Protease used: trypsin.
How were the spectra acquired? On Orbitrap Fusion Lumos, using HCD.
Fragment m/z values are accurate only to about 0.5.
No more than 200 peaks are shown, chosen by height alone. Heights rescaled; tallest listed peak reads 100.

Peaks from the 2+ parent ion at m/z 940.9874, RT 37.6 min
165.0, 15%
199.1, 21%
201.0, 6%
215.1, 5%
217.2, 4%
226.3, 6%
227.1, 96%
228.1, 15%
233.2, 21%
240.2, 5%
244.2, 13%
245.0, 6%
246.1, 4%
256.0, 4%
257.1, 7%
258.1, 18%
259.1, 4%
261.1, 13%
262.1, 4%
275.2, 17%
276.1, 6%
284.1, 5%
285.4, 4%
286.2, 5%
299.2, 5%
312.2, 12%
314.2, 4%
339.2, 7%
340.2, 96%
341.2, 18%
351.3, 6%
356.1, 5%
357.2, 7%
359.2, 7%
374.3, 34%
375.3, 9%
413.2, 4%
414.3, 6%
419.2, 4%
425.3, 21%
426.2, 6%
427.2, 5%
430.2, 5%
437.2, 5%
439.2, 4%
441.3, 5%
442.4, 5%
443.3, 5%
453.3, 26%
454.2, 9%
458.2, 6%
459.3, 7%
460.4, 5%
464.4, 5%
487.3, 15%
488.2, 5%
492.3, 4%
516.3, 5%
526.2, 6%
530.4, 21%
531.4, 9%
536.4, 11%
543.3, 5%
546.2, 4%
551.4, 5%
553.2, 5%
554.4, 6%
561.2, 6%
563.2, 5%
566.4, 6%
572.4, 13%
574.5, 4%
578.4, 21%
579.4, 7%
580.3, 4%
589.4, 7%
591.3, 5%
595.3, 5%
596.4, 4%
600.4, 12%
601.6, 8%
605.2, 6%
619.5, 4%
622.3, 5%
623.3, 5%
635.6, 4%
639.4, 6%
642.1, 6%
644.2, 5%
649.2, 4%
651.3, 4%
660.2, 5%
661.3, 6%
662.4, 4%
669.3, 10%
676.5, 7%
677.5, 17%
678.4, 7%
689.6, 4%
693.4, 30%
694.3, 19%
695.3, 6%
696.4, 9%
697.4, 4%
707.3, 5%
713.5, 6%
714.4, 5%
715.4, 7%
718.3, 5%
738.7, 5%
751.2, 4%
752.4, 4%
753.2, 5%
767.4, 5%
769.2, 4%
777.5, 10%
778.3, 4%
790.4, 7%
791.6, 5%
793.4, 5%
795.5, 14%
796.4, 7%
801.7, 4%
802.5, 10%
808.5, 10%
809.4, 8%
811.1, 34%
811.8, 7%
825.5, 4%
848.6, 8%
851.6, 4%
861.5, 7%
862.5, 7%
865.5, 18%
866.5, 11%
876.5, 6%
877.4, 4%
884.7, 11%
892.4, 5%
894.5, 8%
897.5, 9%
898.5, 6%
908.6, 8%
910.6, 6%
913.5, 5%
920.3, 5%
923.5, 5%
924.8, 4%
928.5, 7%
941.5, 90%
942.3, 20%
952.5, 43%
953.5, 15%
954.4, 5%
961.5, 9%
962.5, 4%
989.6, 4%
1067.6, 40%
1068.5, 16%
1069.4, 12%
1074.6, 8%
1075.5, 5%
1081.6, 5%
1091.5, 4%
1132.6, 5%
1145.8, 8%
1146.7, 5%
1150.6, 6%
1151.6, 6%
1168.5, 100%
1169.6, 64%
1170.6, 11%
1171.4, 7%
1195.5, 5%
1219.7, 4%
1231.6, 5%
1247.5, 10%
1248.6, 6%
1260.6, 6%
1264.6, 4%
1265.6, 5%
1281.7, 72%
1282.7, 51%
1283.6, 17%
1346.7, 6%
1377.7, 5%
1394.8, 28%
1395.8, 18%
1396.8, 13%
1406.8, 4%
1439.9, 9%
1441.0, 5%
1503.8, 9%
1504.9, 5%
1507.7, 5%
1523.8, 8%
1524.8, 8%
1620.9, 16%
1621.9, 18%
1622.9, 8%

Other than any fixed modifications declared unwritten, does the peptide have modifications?
The answer is no.

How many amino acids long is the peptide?
17 residues.

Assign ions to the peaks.
233.2 (a2), 258.1 (y2-NH3), 261.1 (b2), 275.2 (y2), 340.2 (b3-H2O), 357.2 (y3-NH3), 374.3 (y3), 375.3 (y3 iso1), 459.3 (a4), 487.3 (b4), 488.2 (b4 iso1), 530.4 (y5), 531.4 (y5 iso1), 572.4 (a5), 600.4 (b5), 676.5 (y6-NH3), 693.4 (y6), 713.5 (b6), 790.4 (y7-H2O), 808.5 (y7), 811.1 (y15²⁺), 865.5 (y8), 866.5 (y8 iso1), 884.7 (y16²⁺), 952.5 (y9), 953.5 (y9 iso1), 1067.6 (y10), 1068.5 (y10 iso1), 1150.6 (y11-H2O), 1168.5 (y11), 1169.6 (y11 iso1), 1264.6 (y12-NH3), 1281.7 (y12), 1282.7 (y12 iso1), 1377.7 (y13-NH3), 1394.8 (y13), 1395.8 (y13 iso1), 1507.7 (b14), 1523.8 (y14), 1524.8 (y14 iso1), 1620.9 (y15), 1621.9 (y15 iso1)

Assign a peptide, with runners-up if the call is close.
IFPEIITDSGDYGVVQK [99%]

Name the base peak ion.
What appears at m/z 1168.5 is y11, namely the last 11 residues (TDSGDYGVVQK), charge 1+.

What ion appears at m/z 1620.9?
What appears at m/z 1620.9 is y15, namely the last 15 residues (PEIITDSGDYGVVQK), charge 1+.

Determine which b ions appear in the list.
b2, b4, b5, b6 and b14.

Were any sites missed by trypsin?
No, none.